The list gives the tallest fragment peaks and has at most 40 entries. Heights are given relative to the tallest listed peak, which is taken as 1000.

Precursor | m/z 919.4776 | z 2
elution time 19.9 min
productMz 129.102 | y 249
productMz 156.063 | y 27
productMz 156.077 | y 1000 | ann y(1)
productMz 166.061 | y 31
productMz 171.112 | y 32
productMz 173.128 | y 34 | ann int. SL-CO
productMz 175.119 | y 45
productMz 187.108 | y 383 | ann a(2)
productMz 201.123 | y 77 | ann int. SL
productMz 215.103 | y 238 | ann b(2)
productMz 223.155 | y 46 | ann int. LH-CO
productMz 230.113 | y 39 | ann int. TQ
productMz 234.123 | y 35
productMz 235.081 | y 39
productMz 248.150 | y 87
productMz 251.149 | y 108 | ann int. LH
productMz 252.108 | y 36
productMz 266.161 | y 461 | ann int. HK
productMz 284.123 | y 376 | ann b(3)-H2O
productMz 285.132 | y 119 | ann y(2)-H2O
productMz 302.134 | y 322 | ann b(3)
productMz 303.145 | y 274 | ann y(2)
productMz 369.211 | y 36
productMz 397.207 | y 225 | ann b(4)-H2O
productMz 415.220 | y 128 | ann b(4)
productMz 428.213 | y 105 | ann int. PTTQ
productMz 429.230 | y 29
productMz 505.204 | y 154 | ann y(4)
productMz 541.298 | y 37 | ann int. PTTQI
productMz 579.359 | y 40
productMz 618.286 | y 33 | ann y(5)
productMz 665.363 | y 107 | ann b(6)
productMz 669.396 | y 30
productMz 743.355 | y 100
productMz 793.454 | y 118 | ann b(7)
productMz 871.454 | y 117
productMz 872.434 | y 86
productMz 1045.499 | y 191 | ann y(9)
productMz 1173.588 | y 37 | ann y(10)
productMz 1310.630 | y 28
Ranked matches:
1) DVSLLHKPTTQISDFH (0.99)
Modifications: none
Precursor mass error: +2.0 ppm
Explained intensity: 81%
Bond coverage: 9 of 15
Measured neutral mass: 1836.941 Da
Termini: one end was not made by the enzyme
Residues the ladder does not order: D1-V2, L5-H6, P8-Q11, S13-D14

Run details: The enzyme used for digestion was trypsin. Peptide fragmentation: HCD.